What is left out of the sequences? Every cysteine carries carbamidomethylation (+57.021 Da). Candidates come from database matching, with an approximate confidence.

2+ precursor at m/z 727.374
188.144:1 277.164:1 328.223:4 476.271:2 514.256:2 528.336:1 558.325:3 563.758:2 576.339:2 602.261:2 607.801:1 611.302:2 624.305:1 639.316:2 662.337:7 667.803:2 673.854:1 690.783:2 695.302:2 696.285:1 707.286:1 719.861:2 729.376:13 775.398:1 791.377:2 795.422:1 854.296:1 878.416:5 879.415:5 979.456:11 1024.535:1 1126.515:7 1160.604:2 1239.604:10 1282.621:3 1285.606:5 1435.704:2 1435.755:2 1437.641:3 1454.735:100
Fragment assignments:
- 979.456: y8
- 1239.604: y10
- 662.337: y5
- 1126.515: y9
- 879.415: y7+i
- 878.416: y7
- 328.223: b3
- 558.325: b5-H2O
- 791.377: y6
- 476.271: y3
- 576.339: b5
- 611.302: y10-H2O²⁺
- 563.758: y9²⁺
Ranking:
  TLLFTSEGEK[Lactyl]EK	medium
  TLLFTSEGEKEK[Lactyl]	very low
Measured neutral mass: 1452.733 Da

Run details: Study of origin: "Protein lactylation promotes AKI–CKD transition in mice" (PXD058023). The material is from Mus musculus. Recorded for this sample: material: kidney. The proteins underwent trypsin digestion. The data come from timsTOF Pro. Peaks come from MaxQuant's processed lists, in which most multiply charged fragments are given as 1+.